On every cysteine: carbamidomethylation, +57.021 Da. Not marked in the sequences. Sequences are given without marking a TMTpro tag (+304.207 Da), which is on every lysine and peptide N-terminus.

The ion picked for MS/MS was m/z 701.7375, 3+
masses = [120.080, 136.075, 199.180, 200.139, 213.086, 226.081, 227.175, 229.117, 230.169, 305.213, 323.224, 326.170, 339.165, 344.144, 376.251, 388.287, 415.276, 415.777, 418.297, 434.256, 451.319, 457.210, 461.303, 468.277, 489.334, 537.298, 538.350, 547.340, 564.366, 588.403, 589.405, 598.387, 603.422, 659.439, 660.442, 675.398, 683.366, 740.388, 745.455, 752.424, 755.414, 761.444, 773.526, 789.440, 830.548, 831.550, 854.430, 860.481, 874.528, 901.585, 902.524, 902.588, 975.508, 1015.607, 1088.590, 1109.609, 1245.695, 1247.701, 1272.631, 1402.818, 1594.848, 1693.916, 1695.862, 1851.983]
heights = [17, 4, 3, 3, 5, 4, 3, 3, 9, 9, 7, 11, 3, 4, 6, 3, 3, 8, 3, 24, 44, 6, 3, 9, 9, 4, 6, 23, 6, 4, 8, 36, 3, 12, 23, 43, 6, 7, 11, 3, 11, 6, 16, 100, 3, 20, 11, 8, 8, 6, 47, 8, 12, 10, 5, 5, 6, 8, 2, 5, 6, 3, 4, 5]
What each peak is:
- Imm-F, 120.080
- internal LL-CO, 199.180
- internal LL, 227.175
- internal LD, 229.117
- cleaved tag, 305.213
- internal LDD, 344.144
- b1, 434.256
- y1, 451.319
- b2, 547.340
- y2, 598.387
- b3, 675.398
- y3, 745.455
- a4, 761.444
- b4, 789.440
- y4, 860.481
- a5, 874.528
- b5, 902.524
- y5, 975.508
- b6, 1015.607
- y6, 1088.590
Call: ELQNLLLDDFFK - 99%
Modified residues: only the fixed ones
Elemental formula: C86[13C]14H157N17[15N]4O27
Calculated monoisotopic mass: 2102.1909 Da
Precursor error: -0.1 ppm
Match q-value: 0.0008
From protein: 6-phosphogluconate dehydrogenase, decarboxylating (Pgd, Q9DCD0)
Residues: 385-396
Neutral mass: 2102.191 Da
Termini: one end was not made by the enzyme
Residues whose order the peaks leave open: none

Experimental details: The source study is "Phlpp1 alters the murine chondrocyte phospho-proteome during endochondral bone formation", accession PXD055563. The specimen is from Mus musculus. Protease for the digest: trypsin. These spectra were measured on Orbitrap Fusion Lumos.